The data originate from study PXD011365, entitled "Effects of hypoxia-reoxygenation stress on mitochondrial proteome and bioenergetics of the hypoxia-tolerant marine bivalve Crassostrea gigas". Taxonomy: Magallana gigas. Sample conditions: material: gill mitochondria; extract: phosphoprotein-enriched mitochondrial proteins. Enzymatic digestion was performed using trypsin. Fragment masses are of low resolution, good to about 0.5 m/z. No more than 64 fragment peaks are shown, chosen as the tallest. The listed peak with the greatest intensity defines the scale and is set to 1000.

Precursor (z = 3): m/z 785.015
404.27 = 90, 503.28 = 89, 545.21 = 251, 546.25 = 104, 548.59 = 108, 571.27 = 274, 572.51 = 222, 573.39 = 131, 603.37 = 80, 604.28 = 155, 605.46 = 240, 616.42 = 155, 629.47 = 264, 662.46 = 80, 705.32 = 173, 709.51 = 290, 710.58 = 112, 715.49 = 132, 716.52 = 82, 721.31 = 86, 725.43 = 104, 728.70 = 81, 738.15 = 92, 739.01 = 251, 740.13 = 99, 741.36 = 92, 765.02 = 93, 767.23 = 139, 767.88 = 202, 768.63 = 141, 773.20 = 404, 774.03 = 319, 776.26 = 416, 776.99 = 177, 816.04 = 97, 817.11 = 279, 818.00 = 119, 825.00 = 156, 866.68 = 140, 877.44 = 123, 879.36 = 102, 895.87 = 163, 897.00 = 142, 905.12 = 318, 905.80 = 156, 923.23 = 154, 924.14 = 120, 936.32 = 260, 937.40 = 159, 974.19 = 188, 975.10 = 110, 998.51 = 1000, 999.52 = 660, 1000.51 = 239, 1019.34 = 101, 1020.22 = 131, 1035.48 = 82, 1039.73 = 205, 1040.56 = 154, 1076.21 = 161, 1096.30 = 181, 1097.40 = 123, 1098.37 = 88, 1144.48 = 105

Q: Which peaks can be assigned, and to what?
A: 545.21 (y4); 546.25 (y4 isotope); 605.46 (y10^2+); 629.47 (b11^2+); 705.32 (y5); 709.51 (b12^2+); 721.31 (b6); 739.01 (y13^2+); 817.11 (y14^2+); 825.00 (b15^2+); 866.68 (y15^2+); 877.44 (b7); 879.36 (y7); 905.12 (b16^2+); 936.32 (y8); 937.40 (y8 isotope); 974.19 (y17^2+ or b8); 1039.73 (y18^2+); 1096.30 (y9); 1097.40 (y9 isotope); 1144.48 (b10)

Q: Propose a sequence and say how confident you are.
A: DC[+57.0215]MTNVRPAVIC[+57.0215]GSSC[+57.0215]PSWR
Match confidence: 99%
Also possible: none

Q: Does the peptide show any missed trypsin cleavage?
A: Missed sites: 0.

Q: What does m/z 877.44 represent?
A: That's b7 at m/z 877.44, in other words the first 7 residues (DCMTNVR), charge 1+.

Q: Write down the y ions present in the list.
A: y4, y5, y7, y8, y9, y10, y13, y14, y15 and y18.